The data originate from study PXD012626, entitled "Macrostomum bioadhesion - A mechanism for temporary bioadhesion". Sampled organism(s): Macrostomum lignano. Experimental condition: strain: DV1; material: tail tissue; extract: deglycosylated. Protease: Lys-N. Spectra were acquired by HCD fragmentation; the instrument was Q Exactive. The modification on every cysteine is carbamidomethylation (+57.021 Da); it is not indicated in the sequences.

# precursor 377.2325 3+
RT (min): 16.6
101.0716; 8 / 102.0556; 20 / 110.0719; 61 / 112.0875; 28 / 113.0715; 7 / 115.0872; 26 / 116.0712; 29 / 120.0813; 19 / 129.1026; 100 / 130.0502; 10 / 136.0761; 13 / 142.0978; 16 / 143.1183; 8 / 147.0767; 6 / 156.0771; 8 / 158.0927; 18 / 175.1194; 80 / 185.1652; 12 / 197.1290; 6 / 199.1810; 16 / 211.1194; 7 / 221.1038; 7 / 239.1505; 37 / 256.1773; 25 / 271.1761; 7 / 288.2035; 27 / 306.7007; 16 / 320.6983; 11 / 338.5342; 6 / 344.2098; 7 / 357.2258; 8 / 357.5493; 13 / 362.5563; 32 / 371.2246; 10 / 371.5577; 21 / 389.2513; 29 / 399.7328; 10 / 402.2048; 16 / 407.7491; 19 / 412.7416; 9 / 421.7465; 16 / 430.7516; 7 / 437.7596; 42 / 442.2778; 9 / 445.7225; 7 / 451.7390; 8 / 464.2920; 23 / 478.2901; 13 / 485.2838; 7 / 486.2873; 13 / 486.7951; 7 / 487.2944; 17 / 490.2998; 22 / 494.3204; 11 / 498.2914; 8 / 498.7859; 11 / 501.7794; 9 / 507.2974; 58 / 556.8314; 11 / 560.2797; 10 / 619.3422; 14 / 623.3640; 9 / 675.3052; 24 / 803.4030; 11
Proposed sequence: VRVRETTLR (near certain)
Monoisotopic mass: 1128.6727 Da | Mass error: +2.6 ppm | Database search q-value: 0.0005 | Precursor neutral mass: 1128.676 Da | Termini: one end was not made by the enzyme | Order not fixed by the main ion series: V3-R4
Ion assignments:
- 175.12: y1
- 507.30: y8-NH3^2+
- 437.76: y7^2+
- 239.15: b2-NH3
- 389.25: y3
- 112.09: R-NH3 immonium
- 288.20: y2
- 256.18: b2
- 490.30: y4
- 371.56: parent-NH3^3+
- 102.06: E immonium
- 158.09: y1-NH3
- 421.75: b7^2+
- 619.34: y5
- 478.29: b8^2+
- 320.70: b5^2+
- 494.32: b4-NH3
- 371.22: b6^2+
- 623.36: b5-NH3
- 412.74: b7-H2O^2+
- 344.21: y8^3+
- 271.18: y2-NH3